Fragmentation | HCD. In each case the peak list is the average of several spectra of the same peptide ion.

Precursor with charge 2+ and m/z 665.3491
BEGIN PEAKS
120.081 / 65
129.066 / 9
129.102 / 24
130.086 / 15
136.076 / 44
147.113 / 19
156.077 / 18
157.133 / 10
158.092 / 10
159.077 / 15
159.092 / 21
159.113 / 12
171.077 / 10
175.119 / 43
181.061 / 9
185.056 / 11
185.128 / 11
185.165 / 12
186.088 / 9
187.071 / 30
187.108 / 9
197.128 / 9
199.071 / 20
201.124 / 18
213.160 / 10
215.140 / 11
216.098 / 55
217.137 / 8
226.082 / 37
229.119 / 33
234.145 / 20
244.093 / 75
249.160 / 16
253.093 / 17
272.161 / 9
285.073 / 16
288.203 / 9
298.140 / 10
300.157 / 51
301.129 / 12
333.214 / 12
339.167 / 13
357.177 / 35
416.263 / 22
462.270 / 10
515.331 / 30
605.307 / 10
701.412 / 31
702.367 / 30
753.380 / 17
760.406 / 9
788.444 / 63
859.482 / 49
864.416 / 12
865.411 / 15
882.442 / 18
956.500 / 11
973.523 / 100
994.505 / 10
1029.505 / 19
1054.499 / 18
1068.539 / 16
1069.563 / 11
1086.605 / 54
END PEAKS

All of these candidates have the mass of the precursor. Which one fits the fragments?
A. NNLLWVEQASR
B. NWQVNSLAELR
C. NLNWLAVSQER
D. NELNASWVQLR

D - NELNASWVQLR.

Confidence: confident
Explained peaks:
- 175.119: y1
- 288.203: y2
- 416.263: y3
- 515.331: y4
- 701.412: y5
- 788.444: y6
- 859.482: y7
- 973.523: y8
- 1086.605: y9
- 244.093: b2
- 357.177: b3
- 158.092: y1-NH3
- 956.500: y8-NH3
- 226.082: b2-H2O
- 339.167: b3-H2O
- 216.098: a2
- 159.077: int AS
- 186.088: int NA
- 159.092: immonium W